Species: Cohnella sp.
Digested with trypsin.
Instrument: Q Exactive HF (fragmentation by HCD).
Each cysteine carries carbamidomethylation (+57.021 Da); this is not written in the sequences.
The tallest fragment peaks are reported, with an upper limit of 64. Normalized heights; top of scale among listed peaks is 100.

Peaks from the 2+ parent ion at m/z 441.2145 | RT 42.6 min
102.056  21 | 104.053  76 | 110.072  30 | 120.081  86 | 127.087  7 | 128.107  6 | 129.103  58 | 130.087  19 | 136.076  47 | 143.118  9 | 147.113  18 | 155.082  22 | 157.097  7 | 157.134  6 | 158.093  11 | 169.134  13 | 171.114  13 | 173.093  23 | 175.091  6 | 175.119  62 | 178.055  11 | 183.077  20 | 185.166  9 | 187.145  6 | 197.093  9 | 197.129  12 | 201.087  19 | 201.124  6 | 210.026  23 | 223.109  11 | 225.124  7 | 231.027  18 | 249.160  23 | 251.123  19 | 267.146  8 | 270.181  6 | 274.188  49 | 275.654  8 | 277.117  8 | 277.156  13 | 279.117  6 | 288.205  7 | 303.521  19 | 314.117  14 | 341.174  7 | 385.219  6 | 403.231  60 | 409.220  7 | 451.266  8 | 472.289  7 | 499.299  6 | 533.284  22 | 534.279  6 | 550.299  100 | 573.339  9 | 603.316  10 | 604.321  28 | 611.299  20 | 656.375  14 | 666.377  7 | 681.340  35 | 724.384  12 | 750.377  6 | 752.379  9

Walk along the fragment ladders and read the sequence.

Given a precursor m/z of 441.2145 and a charge of 2+, the neutral mass equals 880.414 Da.

y series read C-terminus first; origin at water plus a proton (19.018):
y1 175.119: +156.101 = R
y2 274.188: +99.069 = V
y3 403.231: +129.043 = E
y4 550.299: +147.068 = F
y5 681.340: +131.041 = M
y6 752.379: +71.039 = A
Beyond the last y ion, up to the whole peptide (MH+): 129.04 = E

The match is the peptide EAMFEVR. Its calculated mass is 880.411 Da.

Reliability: near certain
Peak annotations: 102.056 a1; 104.053 M immonium; 120.081 F immonium; 158.093 y1-NH3; 173.093 a2; 175.119 y1; 183.077 b2-H2O; 201.087 b2; 251.123 int MF-CO; 274.188 y2; 275.654 y4++; 277.117 int FE; 279.117 int MF; 314.117 b3-H2O; 341.174 y5++; 385.219 y3-H2O; 403.231 y3; 550.299 y4; 681.340 y5; 752.379 y6